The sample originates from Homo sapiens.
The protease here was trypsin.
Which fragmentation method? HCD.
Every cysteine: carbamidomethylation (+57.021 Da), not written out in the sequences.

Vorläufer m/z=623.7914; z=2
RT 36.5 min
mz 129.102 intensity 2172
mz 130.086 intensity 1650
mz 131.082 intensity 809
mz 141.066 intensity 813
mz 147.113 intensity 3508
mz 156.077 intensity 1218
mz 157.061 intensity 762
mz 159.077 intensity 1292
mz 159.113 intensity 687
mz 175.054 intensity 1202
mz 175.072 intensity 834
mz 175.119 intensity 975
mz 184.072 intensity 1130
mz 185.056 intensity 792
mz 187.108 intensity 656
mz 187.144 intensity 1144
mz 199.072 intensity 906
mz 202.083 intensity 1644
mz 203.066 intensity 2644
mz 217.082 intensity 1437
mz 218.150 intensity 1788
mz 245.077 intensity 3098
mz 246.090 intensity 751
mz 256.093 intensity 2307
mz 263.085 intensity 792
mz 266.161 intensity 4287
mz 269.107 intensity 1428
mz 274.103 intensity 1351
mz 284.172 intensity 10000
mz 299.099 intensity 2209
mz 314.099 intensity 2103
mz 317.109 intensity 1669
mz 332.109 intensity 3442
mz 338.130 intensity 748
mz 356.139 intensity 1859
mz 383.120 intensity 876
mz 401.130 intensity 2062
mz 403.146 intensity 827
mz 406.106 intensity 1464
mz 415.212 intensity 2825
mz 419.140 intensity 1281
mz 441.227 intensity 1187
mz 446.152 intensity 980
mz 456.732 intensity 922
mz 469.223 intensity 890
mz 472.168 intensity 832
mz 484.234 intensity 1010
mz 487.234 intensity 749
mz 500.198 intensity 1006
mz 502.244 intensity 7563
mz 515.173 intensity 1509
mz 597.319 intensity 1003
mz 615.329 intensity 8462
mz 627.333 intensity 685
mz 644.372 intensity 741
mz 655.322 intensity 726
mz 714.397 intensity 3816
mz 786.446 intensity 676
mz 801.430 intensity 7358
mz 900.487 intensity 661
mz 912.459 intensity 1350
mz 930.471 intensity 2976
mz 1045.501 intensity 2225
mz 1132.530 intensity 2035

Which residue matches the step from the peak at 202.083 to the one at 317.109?
The spacing comes out at 115.026. That corresponds to aspartate (D), residue mass 115.027.

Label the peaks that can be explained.
147.113 is y1 +K, 284.172 is y2 +H, 415.212 is y3 +M, 502.244 is y4 +S, 615.329 is y5 +L, 714.397 is y6 +V, 801.430 is y7 +S, 930.471 is y8 +E, 1045.501 is y9 +D, 1132.530 is y10 +S, 202.083 is b2 +[Carbamyl]-AS, 317.109 is b3 +D, 446.152 is b4 +E, 129.102 is y1-H2O, 130.086 is y1-NH3, 266.161 is y2-H2O, 484.234 is y4-H2O, 597.319 is y5-H2O, 912.459 is y8-H2O, 456.732 is y8-H2O++, 184.072 is b2-H2O, 299.099 is b3-H2O, 515.173 is b5-H2O, 159.113 is int(SV-CO), 175.072 is int(SD-CO), 185.056 is int(SD-H2O), 187.108 is int(SV), 199.072 is int(ES-H2O), 203.066 is int(SD), 217.082 is int(ES), 245.077 is int(DE), 269.107 is int(MH), 314.099 is int(SDE-H2O), 332.109 is int(SDE), 338.130 is int(SMH-H2O), 356.139 is int(SMH), 419.140 is int(SDES), 469.223 is int(LSMH)

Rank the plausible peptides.
[Carbamyl]-ASDESVLSMHK (high, 99%)

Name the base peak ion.
At m/z 284.172: y2, corresponding to the last 2 residues (HK), charge 1+.

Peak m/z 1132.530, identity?
Identity of m/z 1132.530: y10 - the last 10 residues (SDESVLSMHK), charge 1+.